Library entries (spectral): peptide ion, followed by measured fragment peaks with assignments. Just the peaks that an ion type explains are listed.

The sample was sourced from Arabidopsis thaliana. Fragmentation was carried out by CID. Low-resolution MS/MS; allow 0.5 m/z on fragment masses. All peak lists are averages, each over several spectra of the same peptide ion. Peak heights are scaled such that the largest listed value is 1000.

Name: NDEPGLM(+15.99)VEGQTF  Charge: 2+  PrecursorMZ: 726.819
x 230.2 | I 153 | label b2
x 359.2 | I 271 | label b3
x 581.4 | I 131 | label y5
x 626.3 | I 439 | label b6
x 627.4 | I 140 | label b6 M+1
x 680.5 | I 425 | label y6
x 681.6 | I 104 | label y6 M+1
x 773.4 | I 310 | label b7
x 774.4 | I 99 | label b7 M+1
x 827.4 | I 548 | label y7
x 828.4 | I 119 | label y7 M+1
x 872.5 | I 229 | label b8
x 1001.5 | I 303 | label b9
x 1094.5 | I 1000 | label y10
x 1095.5 | I 234 | label y10 M+1
x 1186.5 | I 140 | label b11
Probability: 99%